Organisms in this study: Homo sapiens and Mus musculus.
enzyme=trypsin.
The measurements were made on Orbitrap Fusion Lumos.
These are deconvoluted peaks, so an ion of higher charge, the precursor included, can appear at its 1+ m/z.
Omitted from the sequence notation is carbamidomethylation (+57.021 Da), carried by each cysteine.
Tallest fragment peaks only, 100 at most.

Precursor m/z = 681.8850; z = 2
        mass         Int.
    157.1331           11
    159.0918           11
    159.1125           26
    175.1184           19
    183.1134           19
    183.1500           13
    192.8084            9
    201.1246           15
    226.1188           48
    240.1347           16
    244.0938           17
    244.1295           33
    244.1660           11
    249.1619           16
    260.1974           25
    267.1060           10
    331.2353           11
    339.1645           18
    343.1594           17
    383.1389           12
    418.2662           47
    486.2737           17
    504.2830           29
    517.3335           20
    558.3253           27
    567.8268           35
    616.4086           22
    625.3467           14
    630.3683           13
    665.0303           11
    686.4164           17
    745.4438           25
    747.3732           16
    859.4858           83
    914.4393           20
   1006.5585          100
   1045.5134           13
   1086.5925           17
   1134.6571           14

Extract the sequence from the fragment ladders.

The neutral mass is 1361.755 Da for the 2+ precursor at m/z 681.8850.

Series: y; read from: C-terminus; start: water plus a proton (19.018):
y2 260.1974: +241.1796 = possibly K + L/I
y3 331.2353: +71.0379 = A
y4 418.2662: +87.0309 = S
y5 517.3335: +99.0673 = V
y6 616.4086: +99.0751 = V
y7 745.4438: +129.0352 = E
y8 859.4858: +114.0420 = N
y9 1006.5585: +147.0727 = F
y10 1134.6571: +128.0986 = K
Intact peptide (MH+) less the final y ion: 228.11 = possibly D + L/I, or E + V, or M + P, or N + N

Reading from the N-terminal end, the b series starts at a proton (1.007):
b? 504.2830: +503.2757 = a stretch that the mass alone does not identify
b? 747.3732: +243.0902 = possibly D + Q, or E + N, or G + W

These steps get as far as [228.11 Da]KFNEVVSA[241.1796 Da], leaving the gaps open.

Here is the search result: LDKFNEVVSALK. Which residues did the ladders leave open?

228.11 Da is LD, whose residues add up to 228.111.
241.1796 Da is LK, whose residues add up to 241.179.
Peptide mass: 1361.755 Da (calculated).

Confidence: 99%
Peaks accounted for: {"201.1246": "a2", "244.0938": "internal NE", "244.1295": "internal DK", "260.1974": "y2", "331.2353": "y3", "343.1594": "internal NEV", "418.2662": "y4", "486.2737": "b4-H2O", "504.2830": "b4", "517.3335": "y5", "567.8268": "y10^2", "616.4086": "y6", "625.3467": "y11^2", "745.4438": "y7", "747.3732": "b6", "859.4858": "y8", "1006.5585": "y9", "1134.6571": "y10"}